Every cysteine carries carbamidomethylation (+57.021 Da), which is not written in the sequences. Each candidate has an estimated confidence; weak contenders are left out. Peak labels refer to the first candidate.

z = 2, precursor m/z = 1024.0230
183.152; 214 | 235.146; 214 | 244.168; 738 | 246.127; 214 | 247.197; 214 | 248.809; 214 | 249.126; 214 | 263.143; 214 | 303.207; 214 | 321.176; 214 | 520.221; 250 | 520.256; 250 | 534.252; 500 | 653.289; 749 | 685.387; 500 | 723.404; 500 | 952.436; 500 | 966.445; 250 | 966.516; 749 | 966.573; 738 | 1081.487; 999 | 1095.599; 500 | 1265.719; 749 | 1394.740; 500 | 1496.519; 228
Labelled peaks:
- 244.168: y2
- 685.387: y6
- 966.573: y9
- 1095.599: y10
- 1265.719: y12
- 1394.740: y13
- 653.289: b5
- 952.436: b8
- 1081.487: b9
Leading candidate: FVDQYEGLEPAIDNVIPK (fairly confident, 90%)
Formula: C94H143N21O30 | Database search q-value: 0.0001 | Neutral mass: 2046.031 Da | Order not shown by the fragments: F1-Y5, G7-L8, P10-I12, D13-I16, P17-K18

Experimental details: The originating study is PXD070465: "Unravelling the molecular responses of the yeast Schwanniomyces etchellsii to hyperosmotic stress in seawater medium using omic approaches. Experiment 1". Conditions of this sample: organism: Schwanniomyces etchellsii; strain: CECT 11406; material: yeast cells. Peptides were generated by digestion with trypsin. Measurements were performed with TripleTOF 6600+ as the instrument.